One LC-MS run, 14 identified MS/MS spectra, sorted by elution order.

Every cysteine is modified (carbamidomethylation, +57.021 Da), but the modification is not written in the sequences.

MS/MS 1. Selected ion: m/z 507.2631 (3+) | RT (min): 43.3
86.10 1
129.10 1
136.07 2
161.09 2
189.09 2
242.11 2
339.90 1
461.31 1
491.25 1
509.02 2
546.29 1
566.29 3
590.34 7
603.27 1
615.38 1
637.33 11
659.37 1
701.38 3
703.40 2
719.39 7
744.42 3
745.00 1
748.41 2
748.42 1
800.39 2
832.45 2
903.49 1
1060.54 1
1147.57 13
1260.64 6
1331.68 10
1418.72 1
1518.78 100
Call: TSALSSTRLPCGNR
Probability correct: 90%
PTMs: only the fixed ones; Cleavages seen: 6 of 13; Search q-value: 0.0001
Annotated peaks: {"1147.57": "y10", "1331.68": "y12", "1260.64": "y11", "161.09": "a2", "242.11": "b3-18", "189.09": "b2", "1060.54": "y9", "86.10": "Imm-L/I", "603.27": "y5", "1418.72": "y13"}
Probable co-eluting peptide: HLISDAYEESKVK [z=3] - y4 461.31, b5 566.29, b6 637.33, y6 719.39, b7 800.39

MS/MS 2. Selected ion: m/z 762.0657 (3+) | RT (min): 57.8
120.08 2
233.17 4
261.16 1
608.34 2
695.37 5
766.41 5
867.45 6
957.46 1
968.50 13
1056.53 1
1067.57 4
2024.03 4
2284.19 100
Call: FLEDNAKKDGVVTTASGLQYK
Probability correct: 90%
PTMs: none; Cleavages seen: 7 of 20; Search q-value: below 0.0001
Annotated peaks: {"2284.19": "precursor", "968.50": "y9", "867.45": "y8", "695.37": "y6", "766.41": "y7", "233.17": "a2", "2024.03": "y19", "1067.57": "y10", "608.34": "y5", "120.08": "Imm-F", "261.16": "b2"}

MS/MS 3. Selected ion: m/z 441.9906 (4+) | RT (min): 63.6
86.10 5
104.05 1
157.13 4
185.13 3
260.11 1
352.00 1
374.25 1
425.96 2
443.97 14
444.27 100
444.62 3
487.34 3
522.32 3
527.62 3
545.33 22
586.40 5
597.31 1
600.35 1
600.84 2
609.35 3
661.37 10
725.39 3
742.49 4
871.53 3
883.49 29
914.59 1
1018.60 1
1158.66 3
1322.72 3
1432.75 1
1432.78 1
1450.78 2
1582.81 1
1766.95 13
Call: ALMQYDETLRGALRK
Probability correct: 90%
PTMs: none; Cleavages seen: 7 of 14; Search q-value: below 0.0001
Annotated peaks: {"661.37": "y11^2", "86.10": "Imm-L/I", "157.13": "a2", "1158.66": "y10", "487.34": "y4", "725.39": "y12^2", "527.62": "y13^3", "522.32": "y9^2", "1432.75": "y12-17", "104.05": "Imm-M", "914.59": "y8"}

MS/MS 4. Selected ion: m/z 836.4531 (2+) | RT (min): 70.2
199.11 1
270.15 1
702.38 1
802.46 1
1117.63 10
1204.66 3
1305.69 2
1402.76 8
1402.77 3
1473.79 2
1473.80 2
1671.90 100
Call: TPAPTSPAFVEVGATVK
Probability correct: 90%
PTMs: none; Cleavages seen: 6 of 16; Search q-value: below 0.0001
Annotated peaks: {"1671.90": "precursor", "1117.63": "y11", "1402.76": "y14", "1204.66": "y12", "1473.79": "y15", "1305.69": "y13", "270.15": "b3", "802.46": "y8", "199.11": "b2"}

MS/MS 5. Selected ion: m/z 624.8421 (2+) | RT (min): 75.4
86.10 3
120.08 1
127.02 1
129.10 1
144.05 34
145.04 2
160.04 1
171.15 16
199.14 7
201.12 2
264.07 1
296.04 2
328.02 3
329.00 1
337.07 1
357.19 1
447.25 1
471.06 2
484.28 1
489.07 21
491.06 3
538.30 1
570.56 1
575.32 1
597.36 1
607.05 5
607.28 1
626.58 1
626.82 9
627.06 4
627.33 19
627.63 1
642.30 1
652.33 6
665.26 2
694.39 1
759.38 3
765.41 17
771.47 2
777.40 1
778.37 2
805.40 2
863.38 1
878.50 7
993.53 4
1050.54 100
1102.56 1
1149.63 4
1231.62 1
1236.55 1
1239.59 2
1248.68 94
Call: VVGDILNEYVK
Probability correct: 99%
PTMs: none; Cleavages seen: 7 of 10; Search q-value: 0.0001
Annotated peaks: {"1050.54": "y9", "1248.68": "precursor", "765.41": "y6", "171.15": "a2", "199.14": "b2", "878.50": "y7", "652.33": "y5", "993.53": "y8", "1149.63": "y10", "86.10": "Imm-L/I", "484.28": "b5", "694.39": "b7-17", "575.32": "y10^2", "597.36": "b6", "1102.56": "b10"}

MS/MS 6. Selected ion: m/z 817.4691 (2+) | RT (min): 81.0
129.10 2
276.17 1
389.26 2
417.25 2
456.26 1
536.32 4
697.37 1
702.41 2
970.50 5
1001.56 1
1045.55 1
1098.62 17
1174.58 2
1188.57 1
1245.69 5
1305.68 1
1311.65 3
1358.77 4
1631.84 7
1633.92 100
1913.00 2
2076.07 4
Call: FKLFPAEVSGGVAAIK
Probability correct: 90%
PTMs: none; Cleavages seen: 5 of 15; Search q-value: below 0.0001
Annotated peaks: {"1098.62": "y12", "1245.69": "y13", "536.32": "b4", "1358.77": "y14", "389.26": "b3", "702.41": "y8", "129.10": "y1-18", "276.17": "b2", "1001.56": "y11"}

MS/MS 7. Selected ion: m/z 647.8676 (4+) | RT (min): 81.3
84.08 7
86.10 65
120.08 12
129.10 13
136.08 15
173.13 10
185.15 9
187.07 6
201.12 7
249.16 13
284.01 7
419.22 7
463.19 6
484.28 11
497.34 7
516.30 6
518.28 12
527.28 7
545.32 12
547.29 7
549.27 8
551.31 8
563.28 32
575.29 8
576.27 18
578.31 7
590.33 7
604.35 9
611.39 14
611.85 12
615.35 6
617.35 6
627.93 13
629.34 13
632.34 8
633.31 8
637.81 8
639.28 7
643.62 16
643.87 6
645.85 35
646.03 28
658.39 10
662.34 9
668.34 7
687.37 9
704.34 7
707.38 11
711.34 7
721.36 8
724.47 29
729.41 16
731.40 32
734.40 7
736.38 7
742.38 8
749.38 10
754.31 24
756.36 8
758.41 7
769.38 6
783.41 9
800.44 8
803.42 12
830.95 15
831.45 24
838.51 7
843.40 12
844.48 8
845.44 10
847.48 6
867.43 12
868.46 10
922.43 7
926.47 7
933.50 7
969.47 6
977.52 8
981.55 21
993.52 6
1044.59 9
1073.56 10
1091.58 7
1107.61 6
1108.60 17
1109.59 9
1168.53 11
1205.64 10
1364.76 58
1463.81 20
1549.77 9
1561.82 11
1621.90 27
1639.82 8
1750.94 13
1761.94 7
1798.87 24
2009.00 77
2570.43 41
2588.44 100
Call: VGLKVNINEGTVAAIQHINVVGNTK
Probability correct: 99%
PTMs: none; Cleavages seen: 13 of 24; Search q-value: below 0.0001
Annotated peaks: {"2588.44": "precursor", "86.10": "Imm-L/I", "1364.76": "y13", "731.40": "y7", "724.47": "b7", "1621.90": "y16", "981.55": "y9", "1463.81": "y14", "1108.60": "b11-17", "643.62": "precursor-17^4", "611.39": "b6", "1750.94": "y17", "129.10": "a2", "611.85": "y11^2", "484.28": "b9^2", "1205.64": "y11-17", "1109.59": "y10", "604.35": "b12-17^2", "844.48": "y8", "838.51": "b8", "419.22": "y4", "84.08": "Imm-K-17", "497.34": "b5", "1091.58": "y10-18", "643.87": "precursor-17^4 iso1", "1107.61": "b11-18"}

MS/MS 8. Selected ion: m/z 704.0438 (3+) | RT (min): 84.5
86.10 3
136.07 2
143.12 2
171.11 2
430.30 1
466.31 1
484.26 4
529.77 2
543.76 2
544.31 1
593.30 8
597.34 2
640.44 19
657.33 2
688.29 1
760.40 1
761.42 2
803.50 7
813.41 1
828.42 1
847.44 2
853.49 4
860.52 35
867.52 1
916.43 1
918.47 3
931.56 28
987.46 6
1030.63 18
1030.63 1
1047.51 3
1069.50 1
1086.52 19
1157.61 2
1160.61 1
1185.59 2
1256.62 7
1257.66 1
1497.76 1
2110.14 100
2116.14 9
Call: LLTHLQFPLEASYLHATR
Probability correct: 90%
PTMs: none; Cleavages seen: 8 of 17; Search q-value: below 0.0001
Annotated peaks: {"2110.14": "precursor", "853.49": "b7", "484.26": "y4", "918.47": "y8", "1047.51": "y9", "86.10": "Imm-L/I", "847.44": "y7", "597.34": "y5", "136.07": "Imm-Y", "1257.66": "y11", "760.40": "y6", "1160.61": "y10"}

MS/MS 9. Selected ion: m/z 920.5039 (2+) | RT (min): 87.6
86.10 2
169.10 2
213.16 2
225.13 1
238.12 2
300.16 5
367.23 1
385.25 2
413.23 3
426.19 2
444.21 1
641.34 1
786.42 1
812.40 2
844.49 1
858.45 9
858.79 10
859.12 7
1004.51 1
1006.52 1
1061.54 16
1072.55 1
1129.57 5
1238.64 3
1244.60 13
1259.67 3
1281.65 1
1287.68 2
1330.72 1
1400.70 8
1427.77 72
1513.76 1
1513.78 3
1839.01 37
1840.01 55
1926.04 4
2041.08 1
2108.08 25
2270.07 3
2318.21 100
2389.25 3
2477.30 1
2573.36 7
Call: ELGIPAVVGCGNATQLLK
Probability correct: 90%
PTMs: only the fixed ones; Cleavages seen: 7 of 17; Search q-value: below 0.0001
Annotated peaks: {"1427.77": "y14", "1840.01": "precursor", "1061.54": "y10", "300.16": "b3", "413.23": "b4", "1259.67": "y12", "385.25": "a4", "86.10": "Imm-L/I", "1330.72": "y13", "367.23": "int(PAVV)", "844.49": "y8", "1004.51": "y9", "225.13": "b2-18"}

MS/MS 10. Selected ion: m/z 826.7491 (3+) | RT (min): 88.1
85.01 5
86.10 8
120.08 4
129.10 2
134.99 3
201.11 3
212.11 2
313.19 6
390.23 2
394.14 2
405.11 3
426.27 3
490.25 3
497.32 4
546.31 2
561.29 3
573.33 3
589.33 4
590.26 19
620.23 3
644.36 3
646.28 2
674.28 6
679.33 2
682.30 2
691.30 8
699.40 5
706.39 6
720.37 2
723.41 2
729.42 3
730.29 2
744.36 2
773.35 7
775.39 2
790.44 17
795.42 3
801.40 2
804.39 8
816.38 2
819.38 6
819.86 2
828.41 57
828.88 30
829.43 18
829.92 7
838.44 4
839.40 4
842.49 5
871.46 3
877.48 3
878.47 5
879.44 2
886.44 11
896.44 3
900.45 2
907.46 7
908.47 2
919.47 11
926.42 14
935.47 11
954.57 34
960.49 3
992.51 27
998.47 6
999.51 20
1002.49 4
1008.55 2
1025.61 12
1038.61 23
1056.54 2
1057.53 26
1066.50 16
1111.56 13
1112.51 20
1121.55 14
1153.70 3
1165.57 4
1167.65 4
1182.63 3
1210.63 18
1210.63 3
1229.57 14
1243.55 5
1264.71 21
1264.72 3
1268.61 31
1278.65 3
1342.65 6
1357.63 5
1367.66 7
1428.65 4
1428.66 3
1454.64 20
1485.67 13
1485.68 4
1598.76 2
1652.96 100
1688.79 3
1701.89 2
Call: RLGVAPEDCLVFEDSPFGVTAAK
Probability correct: 99%
PTMs: only the fixed ones; Cleavages seen: 11 of 22; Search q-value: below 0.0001
Annotated peaks: {"1268.61": "y12", "992.51": "y10", "1210.63": "b11", "790.44": "y8", "1121.55": "y11", "1111.56": "b10", "86.10": "Imm-L/I", "1367.66": "y13", "706.39": "b7-17", "998.47": "b9", "497.32": "b5", "838.44": "b8", "120.08": "Imm-F", "1182.63": "a11", "877.48": "y9", "1688.79": "b15", "390.23": "y4", "129.10": "y1-18", "723.41": "b7"}

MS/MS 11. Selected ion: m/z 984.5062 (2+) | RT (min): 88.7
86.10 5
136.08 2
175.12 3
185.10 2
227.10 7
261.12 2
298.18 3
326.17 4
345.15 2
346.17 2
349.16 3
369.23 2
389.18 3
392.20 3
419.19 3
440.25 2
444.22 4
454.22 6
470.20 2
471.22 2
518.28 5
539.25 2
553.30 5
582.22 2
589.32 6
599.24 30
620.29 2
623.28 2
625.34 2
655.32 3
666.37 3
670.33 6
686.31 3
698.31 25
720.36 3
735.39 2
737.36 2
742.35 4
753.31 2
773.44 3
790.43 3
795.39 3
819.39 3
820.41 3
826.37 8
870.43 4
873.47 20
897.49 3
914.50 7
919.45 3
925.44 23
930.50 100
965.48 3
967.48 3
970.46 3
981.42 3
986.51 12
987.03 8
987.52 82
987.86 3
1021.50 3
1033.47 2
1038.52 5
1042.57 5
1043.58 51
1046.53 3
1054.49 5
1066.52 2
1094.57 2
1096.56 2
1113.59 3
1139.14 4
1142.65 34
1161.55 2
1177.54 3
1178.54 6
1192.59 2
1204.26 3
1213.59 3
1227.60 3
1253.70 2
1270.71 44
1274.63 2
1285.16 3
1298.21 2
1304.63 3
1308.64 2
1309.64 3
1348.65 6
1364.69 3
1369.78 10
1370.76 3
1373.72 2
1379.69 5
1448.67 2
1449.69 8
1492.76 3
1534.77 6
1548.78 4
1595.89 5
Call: (-17.03)-QNFPEVQVIGGNIATGAAAK
Probability correct: 90%
PTMs: cyclisation to pyroglutamate on the N-terminus; Cleavages seen: 9 of 19; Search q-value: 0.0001
Annotated peaks: {"930.50": "y11", "1043.58": "y12", "1270.71": "y14", "1142.65": "y13", "599.24": "b5", "698.31": "b6", "925.44": "b8", "873.47": "y10", "1369.78": "y15", "826.37": "b7", "227.10": "int(PE)", "1534.77": "b15-17", "1379.69": "b13", "1595.89": "y17", "86.10": "Imm-L/I", "1038.52": "b9", "553.30": "int(PEVQV)", "326.17": "int(PEV)", "1021.50": "b9-17", "470.20": "b4", "582.22": "b5-17", "345.15": "a3"}

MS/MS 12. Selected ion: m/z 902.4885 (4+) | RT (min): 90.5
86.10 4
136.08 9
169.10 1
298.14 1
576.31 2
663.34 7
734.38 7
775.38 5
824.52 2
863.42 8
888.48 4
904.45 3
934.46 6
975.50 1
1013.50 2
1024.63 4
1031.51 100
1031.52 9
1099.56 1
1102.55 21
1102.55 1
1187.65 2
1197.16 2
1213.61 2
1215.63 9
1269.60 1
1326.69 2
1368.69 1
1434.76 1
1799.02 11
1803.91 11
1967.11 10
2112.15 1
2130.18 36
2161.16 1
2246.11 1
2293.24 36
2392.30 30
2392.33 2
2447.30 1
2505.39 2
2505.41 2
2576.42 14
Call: LGAVIKEISLPNNQHAIPAYYVIAPAEASSNLSR
Probability correct: 90%
PTMs: none; Cleavages seen: 14 of 33; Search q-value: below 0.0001
Annotated peaks: {"1031.51": "y10", "2293.24": "b21", "2130.18": "b20", "2392.30": "b22", "1102.55": "y11", "2576.42": "b24", "1799.02": "b17", "1967.11": "b19", "1215.63": "y12", "136.08": "Imm-Y", "863.42": "y8", "734.38": "y7", "663.34": "y6", "934.46": "y9", "86.10": "Imm-L/I", "1024.63": "b10", "824.52": "b8", "2505.39": "b23", "1013.50": "y10-18", "576.31": "y5", "1187.65": "b22-18^2", "169.10": "int(PA)", "2112.15": "b20-18", "298.14": "int(PAE)"}

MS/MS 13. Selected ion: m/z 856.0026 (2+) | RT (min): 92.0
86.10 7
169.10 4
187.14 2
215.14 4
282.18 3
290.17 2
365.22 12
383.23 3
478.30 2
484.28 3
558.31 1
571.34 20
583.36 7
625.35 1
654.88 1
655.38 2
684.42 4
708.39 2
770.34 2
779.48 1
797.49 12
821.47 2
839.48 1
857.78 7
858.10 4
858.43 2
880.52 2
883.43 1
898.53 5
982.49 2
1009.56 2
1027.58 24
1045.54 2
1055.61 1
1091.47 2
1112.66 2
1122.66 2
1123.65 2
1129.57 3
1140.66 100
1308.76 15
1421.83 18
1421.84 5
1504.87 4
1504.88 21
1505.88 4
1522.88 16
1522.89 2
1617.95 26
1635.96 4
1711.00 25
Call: KQQVVTLTELPAITIG
Probability correct: 99%
PTMs: none; Cleavages seen: 10 of 15; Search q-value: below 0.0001
Annotated peaks: {"1140.66": "b10", "1617.95": "b15-18", "1711.00": "precursor", "1027.58": "b9", "571.34": "y6", "1421.83": "b13", "1522.88": "b14", "1308.76": "b12", "797.49": "b7", "86.10": "Imm-L/I", "583.36": "b5", "898.53": "b8", "1505.88": "b14-17", "215.14": "int(TL)", "1504.87": "b14-18", "1635.96": "b15", "282.18": "int(LPA)", "383.23": "int(PAIT)", "484.28": "b4", "1009.56": "b9-18", "1123.65": "b10-17", "187.14": "int(TL-28)", "1112.66": "a10", "1122.66": "b10-18", "880.52": "b8-18", "290.17": "y3", "779.48": "b7-18", "654.88": "b12^2"}

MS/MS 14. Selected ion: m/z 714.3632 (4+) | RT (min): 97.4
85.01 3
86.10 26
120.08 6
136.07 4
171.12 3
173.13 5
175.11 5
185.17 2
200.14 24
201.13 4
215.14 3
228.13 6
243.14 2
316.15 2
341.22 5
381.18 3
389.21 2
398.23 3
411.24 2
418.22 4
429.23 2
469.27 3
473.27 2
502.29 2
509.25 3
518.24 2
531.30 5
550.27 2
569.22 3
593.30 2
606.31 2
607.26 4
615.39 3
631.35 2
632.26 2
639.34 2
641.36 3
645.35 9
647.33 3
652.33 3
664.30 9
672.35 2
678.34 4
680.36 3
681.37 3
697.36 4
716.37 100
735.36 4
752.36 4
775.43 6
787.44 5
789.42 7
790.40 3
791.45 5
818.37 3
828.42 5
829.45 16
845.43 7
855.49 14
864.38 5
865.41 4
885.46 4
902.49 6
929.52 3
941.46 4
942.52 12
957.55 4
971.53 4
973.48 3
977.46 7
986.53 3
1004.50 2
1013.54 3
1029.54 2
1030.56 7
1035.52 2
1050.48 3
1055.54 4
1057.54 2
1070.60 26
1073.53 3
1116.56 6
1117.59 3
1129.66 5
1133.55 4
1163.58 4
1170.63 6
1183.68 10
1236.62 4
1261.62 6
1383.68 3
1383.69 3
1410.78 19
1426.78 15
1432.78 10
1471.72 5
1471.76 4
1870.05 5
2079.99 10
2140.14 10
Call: SLDIGGDKSLSYFPIKEDNPFLGWR
Probability correct: 99%
PTMs: none; Cleavages seen: 13 of 24; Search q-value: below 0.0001
Annotated peaks: {"86.10": "Imm-L/I", "2079.99": "b19", "775.43": "y6", "1261.62": "y10", "120.08": "Imm-F", "173.13": "a2", "531.30": "y4", "1471.76": "y12", "1133.55": "y9", "1055.54": "b11-18", "885.46": "y23^3", "136.07": "Imm-Y", "1236.62": "b12", "418.22": "y3", "986.53": "b10", "790.40": "y20^3", "1383.68": "b13", "1004.50": "y8", "316.15": "b3", "429.23": "b4"}

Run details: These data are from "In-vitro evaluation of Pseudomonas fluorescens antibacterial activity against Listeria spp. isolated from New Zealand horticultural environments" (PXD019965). The sample material stems from Pseudomonas fluorescens. Pseudomonas fluorescens isolates from an apple packhouse that inhibit Listeria on solid media were profiled by whole-cell lysate proteomics to compare secretion system proteins, especially the type VI secretion system, among strains. Four strains were analysed. Cultures grown 24 h in BHI broth, pelleted; whole-cell lysates urea-denatured, cysteines alkylated with iodoacetamide, trypsin digested; nanoLC-MS/MS on TripleTOF 6600 with information-dependent acquisition, ProteinPilot search against UniProt P. fluorescens. Sample conditions: material: cells; medium: BHI broth; time: 24 h growth; extract: whole-cell lysate, tryptic digest. For digestion, trypsin was used. Acquired on TripleTOF 6600.